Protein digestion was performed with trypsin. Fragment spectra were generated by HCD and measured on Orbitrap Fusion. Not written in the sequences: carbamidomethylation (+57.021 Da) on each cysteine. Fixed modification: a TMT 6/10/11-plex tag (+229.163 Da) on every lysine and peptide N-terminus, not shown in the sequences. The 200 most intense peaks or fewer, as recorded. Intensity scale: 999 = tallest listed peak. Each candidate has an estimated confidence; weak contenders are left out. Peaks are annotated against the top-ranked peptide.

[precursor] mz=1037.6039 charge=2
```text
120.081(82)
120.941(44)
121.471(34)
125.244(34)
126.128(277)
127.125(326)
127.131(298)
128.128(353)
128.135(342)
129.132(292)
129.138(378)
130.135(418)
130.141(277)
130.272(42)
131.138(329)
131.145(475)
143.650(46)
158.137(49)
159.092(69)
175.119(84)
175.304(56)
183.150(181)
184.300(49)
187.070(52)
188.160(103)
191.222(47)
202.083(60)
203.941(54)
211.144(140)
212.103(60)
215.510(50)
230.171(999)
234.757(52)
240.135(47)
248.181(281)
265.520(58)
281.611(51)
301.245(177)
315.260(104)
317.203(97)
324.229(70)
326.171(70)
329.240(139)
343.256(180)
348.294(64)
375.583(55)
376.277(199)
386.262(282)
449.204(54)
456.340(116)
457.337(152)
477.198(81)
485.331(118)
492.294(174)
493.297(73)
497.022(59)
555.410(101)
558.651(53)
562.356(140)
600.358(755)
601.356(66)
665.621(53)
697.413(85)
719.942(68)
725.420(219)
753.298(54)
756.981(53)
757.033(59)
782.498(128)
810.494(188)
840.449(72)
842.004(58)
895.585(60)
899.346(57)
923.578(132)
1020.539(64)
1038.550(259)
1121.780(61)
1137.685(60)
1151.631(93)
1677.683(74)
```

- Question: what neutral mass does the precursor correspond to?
  Multiplying (m/z − 1.00728) by 2 gives a neutral mass of 2073.193 Da.

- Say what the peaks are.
  intact tag 230.17 | b4 600.36 | tag reporter 131.15 | tag reporter 130.14 | tag reporter 129.14 | tag reporter 128.13 | tag reporter 128.14 | tag reporter 131.14 | tag reporter 127.13 | tag reporter 127.13 | tag reporter 129.13 | b2 386.26 | tag reporter 126.13 | tag reporter 130.14 | y3 725.42 | y1 376.28 | b6 810.49 | a1 301.25 | a3 457.34 | y2 562.36 | b1 329.24 | b7 923.58 | a6 782.50 | b3 485.33 | y7 1151.63 | b5 697.41 | internal PTDY 477.20 | y4 840.45 | internal PLI 324.23 | internal DPL 326.17 | imm. W 159.09 | b4 iso1 601.36 | y6-H2O 1020.54 | a7 895.59

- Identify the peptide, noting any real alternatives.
    VGVDPLIIPTDYWK	99%

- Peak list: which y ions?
  y1, y2, y3, y4 and y7.

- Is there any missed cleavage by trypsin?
  No, none.

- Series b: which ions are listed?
  b1, b2, b3, b4, b5, b6 and b7.

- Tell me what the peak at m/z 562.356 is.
  The ion at m/z 562.356 is y2, corresponding to the last 2 residues (WK), charge 1+.